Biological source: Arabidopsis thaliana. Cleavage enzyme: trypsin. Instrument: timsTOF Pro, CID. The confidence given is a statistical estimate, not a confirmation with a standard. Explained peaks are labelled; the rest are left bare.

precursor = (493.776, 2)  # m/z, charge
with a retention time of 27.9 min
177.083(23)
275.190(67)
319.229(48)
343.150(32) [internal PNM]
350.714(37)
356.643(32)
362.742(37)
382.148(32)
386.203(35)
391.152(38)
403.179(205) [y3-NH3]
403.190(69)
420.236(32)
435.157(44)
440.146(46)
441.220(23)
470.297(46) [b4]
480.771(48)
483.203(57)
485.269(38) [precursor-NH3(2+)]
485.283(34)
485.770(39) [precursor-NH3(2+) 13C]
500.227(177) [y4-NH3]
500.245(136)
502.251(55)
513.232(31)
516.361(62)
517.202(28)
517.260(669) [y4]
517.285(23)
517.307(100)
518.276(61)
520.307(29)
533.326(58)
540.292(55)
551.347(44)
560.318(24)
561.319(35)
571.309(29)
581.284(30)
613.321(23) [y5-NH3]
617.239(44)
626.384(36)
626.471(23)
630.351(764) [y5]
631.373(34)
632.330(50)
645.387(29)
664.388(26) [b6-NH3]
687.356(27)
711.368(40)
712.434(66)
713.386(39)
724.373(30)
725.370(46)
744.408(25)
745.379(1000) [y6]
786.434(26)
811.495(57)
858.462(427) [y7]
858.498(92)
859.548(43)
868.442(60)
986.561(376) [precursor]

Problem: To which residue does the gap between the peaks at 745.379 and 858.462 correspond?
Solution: The spacing comes out at 113.083. That corresponds to leucine or isoleucine (L/I), residue mass 113.084.

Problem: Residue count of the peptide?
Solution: Residues: 8.

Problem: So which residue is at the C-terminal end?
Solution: Arginine (R)

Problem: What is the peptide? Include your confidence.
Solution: KIDIPNMR - 98%

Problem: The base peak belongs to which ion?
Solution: Identity of m/z 745.379: y6 - the last 6 residues (DIPNMR), charge 1+.

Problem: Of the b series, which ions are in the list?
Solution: b4.